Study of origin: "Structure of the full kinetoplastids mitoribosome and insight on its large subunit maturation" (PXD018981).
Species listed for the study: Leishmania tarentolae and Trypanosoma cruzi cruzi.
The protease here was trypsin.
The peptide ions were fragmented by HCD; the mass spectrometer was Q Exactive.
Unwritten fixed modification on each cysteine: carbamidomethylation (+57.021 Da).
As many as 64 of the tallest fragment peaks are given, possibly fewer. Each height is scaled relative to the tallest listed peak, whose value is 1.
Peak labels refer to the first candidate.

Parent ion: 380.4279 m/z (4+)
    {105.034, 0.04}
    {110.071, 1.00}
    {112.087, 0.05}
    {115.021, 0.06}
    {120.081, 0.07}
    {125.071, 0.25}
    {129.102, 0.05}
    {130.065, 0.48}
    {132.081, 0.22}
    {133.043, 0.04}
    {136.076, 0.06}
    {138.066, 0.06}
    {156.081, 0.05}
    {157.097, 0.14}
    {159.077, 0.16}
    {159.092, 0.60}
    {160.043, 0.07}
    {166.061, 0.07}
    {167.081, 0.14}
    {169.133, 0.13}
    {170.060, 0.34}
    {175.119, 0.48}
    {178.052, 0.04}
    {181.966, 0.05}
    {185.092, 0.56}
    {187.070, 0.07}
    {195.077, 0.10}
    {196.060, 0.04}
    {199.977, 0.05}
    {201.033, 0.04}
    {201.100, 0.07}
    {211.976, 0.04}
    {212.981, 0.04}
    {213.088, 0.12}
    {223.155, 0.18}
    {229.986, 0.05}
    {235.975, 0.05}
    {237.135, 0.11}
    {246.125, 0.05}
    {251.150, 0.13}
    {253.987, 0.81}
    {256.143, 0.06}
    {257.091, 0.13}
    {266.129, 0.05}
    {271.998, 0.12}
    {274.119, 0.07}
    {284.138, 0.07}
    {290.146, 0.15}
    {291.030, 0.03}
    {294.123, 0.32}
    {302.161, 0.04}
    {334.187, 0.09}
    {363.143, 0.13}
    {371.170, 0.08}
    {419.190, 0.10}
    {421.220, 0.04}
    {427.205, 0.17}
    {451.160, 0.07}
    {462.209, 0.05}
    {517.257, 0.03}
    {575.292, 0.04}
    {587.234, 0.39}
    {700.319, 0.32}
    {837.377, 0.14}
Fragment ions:
| m/z | ion |
|---|---|
| 110.071 | imm(H) |
| 159.092 | imm(W) |
| 185.092 | a2 |
| 175.119 | y1 |
| 587.234 | y4 |
| 294.123 | y4++ |
| 700.319 | y5 |
| 223.155 | internal HI-CO |
| 427.205 | y3 |
| 290.146 | y2 |
| 837.377 | y6 |
| 251.150 | internal HI |
| 213.088 | b2 |
| 237.135 | internal VH |
| 419.190 | y6++ |
| 195.077 | b2-H2O |
| 334.187 | internal PVH |
| 371.170 | a3 |
| 284.138 | internal PW |
| 274.119 | internal WS |
| 256.143 | internal PW-CO |
| 246.125 | internal WS-CO |
| 112.087 | imm(R-NH3) |
| 421.220 | internal SPVH |
| 133.043 | imm(C(cam)) |
| 517.257 | y8++ |
Proposed peptide: DPWSPVHICHDR, firm
Theoretical neutral mass: 1517.6834 Da; Error: -0.6 ppm; Intensity explained: 55%; Bonds covered: 8 of 11; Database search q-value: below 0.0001; Taxon: Leishmania tarentolae; Observed mass: 1517.682 Da; Stretches of unproven order: D1-P2, W3-S4, P5-V6